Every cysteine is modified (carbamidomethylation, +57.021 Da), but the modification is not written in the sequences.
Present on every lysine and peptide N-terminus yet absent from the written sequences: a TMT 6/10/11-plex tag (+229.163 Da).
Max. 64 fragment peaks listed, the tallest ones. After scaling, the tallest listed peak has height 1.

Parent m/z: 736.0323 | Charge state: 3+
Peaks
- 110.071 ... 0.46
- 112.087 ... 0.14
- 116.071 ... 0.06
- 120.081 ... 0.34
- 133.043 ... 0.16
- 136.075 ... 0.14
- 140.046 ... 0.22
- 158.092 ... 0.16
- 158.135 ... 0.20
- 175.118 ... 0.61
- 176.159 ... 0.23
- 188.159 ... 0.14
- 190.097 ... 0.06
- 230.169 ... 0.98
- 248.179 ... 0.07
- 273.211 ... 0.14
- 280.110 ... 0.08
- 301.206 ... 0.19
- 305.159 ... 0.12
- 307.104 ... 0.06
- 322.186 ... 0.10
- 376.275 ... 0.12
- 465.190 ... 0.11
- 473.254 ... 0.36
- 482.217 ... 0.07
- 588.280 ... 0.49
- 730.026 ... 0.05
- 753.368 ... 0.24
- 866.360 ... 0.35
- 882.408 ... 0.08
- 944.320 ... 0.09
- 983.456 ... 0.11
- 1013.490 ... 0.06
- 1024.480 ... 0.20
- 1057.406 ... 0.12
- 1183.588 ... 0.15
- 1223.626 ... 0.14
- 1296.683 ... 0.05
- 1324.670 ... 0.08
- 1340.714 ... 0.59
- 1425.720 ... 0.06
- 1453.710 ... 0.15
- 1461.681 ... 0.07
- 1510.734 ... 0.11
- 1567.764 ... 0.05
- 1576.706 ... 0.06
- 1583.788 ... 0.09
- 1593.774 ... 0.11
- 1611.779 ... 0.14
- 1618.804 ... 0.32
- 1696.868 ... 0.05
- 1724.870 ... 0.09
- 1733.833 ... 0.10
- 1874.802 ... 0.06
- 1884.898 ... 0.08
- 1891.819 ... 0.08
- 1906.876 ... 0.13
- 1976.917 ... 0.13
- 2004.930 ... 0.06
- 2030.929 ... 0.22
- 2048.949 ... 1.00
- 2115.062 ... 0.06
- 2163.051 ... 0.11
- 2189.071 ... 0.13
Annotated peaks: {"175.118": "y1 +R", "322.186": "y2 +F", "482.217": "y3 +C", "753.368": "y6 +GTI", "882.408": "y7 +E", "983.456": "y8 +T", "1340.714": "y9 +K", "1618.804": "y11 +YD", "1733.833": "y12 +D", "301.206": "b1 +A", "473.254": "b3 +GD", "588.280": "b4 +D", "1223.626": "b7 +YDK", "1324.670": "b8 +T", "1453.710": "b9 +E", "1510.734": "b10 +G", "1611.779": "b11 +T", "1724.870": "b12 +I", "1884.898": "b13 +C", "158.092": "y1-NH3", "305.159": "y2-NH3", "465.190": "y3-NH3", "1593.774": "b11-H2O", "273.211": "a1", "1296.683": "a8", "1425.720": "a9", "1583.788": "a11", "1696.868": "a12", "730.026": "precursor-H2O³⁺", "112.087": "immonium R-NH3", "120.081": "immonium F", "133.043": "immonium C(cam)", "136.075": "immonium Y", "230.169": "intact tag"}
Ranking: {"AGDDYDKTEGTICFR": "99%"}
Chemical formula: C89[13C]8H150N22[15N]2O32S | Monoisotopic mass: 2205.0778 Da | Matched intensity: 58% | Backbone bonds with an ion: 12 of 14 | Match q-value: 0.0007

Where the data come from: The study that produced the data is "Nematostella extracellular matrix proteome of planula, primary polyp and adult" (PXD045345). Biological source: Nematostella vectensis. Conditions of this sample: material: decellularized mesoglea (extracellular matrix). Enzyme: trypsin. The mass spectrometer was Q Exactive.